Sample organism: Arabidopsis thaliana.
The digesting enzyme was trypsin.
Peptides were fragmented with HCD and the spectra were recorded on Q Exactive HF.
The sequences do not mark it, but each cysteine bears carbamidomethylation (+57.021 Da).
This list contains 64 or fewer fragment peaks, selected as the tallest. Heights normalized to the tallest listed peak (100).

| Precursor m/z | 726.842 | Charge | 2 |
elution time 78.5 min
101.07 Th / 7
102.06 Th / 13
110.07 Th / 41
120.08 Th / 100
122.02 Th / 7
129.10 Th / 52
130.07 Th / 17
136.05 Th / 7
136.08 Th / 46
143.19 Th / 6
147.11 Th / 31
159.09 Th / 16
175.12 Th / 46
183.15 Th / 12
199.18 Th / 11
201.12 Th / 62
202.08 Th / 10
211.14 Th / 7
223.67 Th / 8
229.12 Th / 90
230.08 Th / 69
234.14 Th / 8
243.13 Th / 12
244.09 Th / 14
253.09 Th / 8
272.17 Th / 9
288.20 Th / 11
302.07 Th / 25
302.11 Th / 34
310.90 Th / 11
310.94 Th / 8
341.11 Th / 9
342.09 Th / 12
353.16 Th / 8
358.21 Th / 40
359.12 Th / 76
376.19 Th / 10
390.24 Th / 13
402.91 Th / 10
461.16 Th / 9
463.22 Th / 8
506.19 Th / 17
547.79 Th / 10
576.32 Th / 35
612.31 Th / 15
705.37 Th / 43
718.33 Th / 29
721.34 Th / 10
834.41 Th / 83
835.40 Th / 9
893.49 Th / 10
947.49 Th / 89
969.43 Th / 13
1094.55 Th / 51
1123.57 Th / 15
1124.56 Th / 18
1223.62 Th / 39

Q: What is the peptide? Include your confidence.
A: DNEFLEEWSKR
Conf.: very high

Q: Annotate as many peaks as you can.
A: Imm-F (120.08); y7 (947.49); y6 (834.41); b3 (359.12); b2 (230.08); y8 (1094.55); y1 (175.12); y5 (705.37); y9 (1223.62); y4 (576.32); precursor-NH3 2+ (718.33); b4 (506.19); Imm-W (159.09); y9 2+ (612.31); internal NE (244.09); y3 (390.24); Imm-E (102.06); internal LE (243.13); b3-NH3 (342.09); y8 2+ (547.79); a2 (202.08); b3-H2O (341.11)

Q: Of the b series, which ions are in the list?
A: b2, b3 and b4.

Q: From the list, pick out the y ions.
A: y1, y3, y4, y5, y6, y7, y8 and y9.

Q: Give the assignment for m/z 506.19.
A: m/z: 506.19 | Ion: b4 | Description: the first 4 residues (DNEF), charge 1+